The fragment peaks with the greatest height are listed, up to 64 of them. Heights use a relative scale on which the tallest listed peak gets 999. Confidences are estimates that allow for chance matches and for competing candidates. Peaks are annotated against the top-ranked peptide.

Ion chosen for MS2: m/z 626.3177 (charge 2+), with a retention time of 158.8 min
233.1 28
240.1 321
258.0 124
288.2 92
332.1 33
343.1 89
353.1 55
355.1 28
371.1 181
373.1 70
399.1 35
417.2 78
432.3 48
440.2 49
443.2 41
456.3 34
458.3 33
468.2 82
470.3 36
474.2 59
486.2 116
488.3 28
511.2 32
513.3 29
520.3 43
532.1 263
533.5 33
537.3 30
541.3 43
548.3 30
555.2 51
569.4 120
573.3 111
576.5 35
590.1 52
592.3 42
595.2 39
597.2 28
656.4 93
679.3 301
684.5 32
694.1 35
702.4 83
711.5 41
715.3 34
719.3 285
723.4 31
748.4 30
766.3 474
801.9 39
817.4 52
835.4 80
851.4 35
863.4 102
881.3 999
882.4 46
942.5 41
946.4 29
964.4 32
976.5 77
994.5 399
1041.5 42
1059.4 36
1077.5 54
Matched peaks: 288.2: y2+ +LR; 417.2: y3+ +E; 532.1: y4+ +D; 679.3: y5+ +F; 766.3: y6+ +S; 881.3: y7+ +D; 994.5: y8+ +L; 258.0: b3+ +GSL; 371.1: b4+ +L; 486.2: b5+ +D; 573.3: b6+ +S; 835.4: b8+ +FD; 964.4: b9+ +E; 1077.5: b10+ +L; 399.1: y3-H2O+; 748.4: y6-H2O+; 863.4: y7-H2O+; 976.5: y8-H2O+; 240.1: b3-H2O+; 353.1: b4-H2O+; 468.2: b5-H2O+; 555.2: b6-H2O+; 702.4: b7-H2O+; 946.4: b9-H2O+; 1059.4: b10-H2O+; 343.1: a4+; 882.4: y7+ iso1
Candidate peptides: {"GSLLDSFDELR": "firm, 99%"}
Calculated monoisotopic mass: 1250.6143 Da
Error: +5.2 ppm
Bond coverage: 8 of 10
Protein: Ubiquitin carboxyl-terminal hydrolase (CGC20_11675, A0A3S7WY30)
Location: 125-135

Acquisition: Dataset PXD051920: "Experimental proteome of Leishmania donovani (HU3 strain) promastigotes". The specimen is from Leishmania donovani. Conditions of this sample: strain: HU3; material: promastigote cells; time: mid-logarithmic growth phase; medium: RPMI with 10% fetal bovine serum and hemin. Digest: trypsin. Instrument used: LTQ Orbitrap Velos. Fragments were measured at unit resolution, so match them within 0.5 m/z.